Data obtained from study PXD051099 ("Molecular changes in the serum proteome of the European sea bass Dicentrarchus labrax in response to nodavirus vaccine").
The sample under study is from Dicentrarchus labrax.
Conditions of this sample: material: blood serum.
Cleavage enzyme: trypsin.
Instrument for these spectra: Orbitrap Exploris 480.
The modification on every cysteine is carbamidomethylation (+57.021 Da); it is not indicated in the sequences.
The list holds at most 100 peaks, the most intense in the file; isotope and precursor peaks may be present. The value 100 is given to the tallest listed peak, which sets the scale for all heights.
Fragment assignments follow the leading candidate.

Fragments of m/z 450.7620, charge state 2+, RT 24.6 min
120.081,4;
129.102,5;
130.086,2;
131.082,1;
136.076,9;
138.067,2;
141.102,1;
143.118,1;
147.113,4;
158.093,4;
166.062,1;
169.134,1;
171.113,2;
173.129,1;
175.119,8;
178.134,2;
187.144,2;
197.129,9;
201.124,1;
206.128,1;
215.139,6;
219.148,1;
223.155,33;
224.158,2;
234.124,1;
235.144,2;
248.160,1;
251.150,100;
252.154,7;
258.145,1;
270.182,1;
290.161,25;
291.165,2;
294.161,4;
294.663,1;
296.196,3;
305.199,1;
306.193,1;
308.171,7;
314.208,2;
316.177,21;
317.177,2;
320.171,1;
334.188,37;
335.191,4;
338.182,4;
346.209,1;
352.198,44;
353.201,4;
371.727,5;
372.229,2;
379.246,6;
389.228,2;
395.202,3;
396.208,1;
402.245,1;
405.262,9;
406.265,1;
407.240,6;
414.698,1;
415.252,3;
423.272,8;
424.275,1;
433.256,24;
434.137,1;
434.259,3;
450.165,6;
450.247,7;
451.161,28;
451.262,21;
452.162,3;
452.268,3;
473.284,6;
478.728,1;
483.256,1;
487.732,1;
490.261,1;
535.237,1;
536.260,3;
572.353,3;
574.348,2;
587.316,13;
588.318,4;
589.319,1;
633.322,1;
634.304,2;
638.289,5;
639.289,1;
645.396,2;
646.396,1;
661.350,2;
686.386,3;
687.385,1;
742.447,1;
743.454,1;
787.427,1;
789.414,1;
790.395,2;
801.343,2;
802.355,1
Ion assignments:
- y(1) +R, 175.119
- y(4) +VSE, 490.261
- y(5) +P, 587.316
- y(5)(2+), 294.161
- y(6) +V, 686.386
- y(7) +T, 787.427
- b(2) +LT, 215.139
- b(3) +V, 314.208
- y(1)-NH3, 158.093
- b(2)-H2O, 197.129
- b(3)-H2O, 296.196
- a(2), 187.144
- y(5)(2+) 13C, 294.663
- y(5) 13C, 588.318
- y(5) 13C2, 589.319
- y(6) 13C, 687.385
Top candidate: LTVPVSER
Match confidence: 85%
Other possibilities: something unlisted (prob. 15%)
Modifications: none
Elemental formula: C39H69N11O13
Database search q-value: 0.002
Neutral mass: 899.509 Da
Termini: one end was not made by the enzyme
Residues the ladder does not order: V5-E7